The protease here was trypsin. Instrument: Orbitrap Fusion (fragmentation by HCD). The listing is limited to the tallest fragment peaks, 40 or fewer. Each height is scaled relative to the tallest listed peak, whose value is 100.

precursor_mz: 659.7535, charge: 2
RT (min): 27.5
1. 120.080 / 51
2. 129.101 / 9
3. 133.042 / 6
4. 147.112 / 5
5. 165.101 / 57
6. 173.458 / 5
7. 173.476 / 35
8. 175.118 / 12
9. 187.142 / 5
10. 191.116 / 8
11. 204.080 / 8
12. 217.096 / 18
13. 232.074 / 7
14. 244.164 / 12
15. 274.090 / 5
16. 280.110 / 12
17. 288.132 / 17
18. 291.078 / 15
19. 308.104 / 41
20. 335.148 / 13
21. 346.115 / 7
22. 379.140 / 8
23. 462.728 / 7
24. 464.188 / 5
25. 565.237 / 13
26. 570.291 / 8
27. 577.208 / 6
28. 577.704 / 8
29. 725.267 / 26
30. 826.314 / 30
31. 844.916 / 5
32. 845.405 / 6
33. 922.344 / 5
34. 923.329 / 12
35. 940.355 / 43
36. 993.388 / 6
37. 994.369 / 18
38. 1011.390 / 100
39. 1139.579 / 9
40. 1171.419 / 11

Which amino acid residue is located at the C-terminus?
Arginine, symbol R.

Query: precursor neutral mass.
1317.492 Da, which is the difference m/z − 1.00728 multiplied by 2.

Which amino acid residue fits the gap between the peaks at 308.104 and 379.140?
The gap equals 71.036 and corresponds to alanine (A), which has a residue mass of 71.037.

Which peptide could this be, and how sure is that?
FC(cam)ANTC(cam)TEC(cam)R
Probability correct: 0.99
Lower-ranked matches: -

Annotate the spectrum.
y1+ 175.118
y2+ 335.148
y3+ 464.188
y4+ 565.237
y5+ 725.267
y6+ 826.314
y7+ 940.355
y8+ 1011.390
y9+ 1171.419
b2+ 308.104
b3+ 379.140
y7-H2O+ 922.344
y7-NH3+ 923.329
y8-H2O+ 993.388
y8-NH3+ 994.369
y9-NH3++ 577.704
b5-NH3+ 577.208
a2+ 280.110
internal C(cam)A-CO 204.080
internal C(cam)A 232.074
internal C(cam)AN 346.115
Imm-F 120.080
Imm-C(cam) 133.042

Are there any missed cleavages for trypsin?
No site was missed.

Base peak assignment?
m/z 1011.390 = y8+; the last 8 residues (ANTCTECR), charge 1+.

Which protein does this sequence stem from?
Four and a half LIM domains protein 1 (ROHU_012152, A0A498LFE2), residues 35 to 44 (not unique: other genes encoding it, 1).

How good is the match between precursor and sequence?
Calculated m/z 659.7523 implies an error of +1.8 ppm.